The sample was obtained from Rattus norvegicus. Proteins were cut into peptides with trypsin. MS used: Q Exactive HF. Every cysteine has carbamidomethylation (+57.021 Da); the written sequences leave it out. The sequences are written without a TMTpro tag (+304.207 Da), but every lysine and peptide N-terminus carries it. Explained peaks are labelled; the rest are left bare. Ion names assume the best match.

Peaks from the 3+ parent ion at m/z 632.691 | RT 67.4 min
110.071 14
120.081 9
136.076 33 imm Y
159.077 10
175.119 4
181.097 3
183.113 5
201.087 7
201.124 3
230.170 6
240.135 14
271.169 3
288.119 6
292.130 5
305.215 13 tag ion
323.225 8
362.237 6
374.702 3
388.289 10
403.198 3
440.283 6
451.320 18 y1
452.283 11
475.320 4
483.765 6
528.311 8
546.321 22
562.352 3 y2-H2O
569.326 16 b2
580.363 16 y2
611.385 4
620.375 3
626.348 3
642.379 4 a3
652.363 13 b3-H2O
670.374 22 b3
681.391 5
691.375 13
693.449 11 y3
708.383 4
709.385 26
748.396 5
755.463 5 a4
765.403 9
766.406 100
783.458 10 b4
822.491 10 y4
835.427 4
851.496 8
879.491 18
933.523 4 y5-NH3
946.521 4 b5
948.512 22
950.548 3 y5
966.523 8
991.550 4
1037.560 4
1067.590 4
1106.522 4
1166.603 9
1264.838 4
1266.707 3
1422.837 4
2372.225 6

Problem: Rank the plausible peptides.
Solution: TYTIYQELEK, 0.99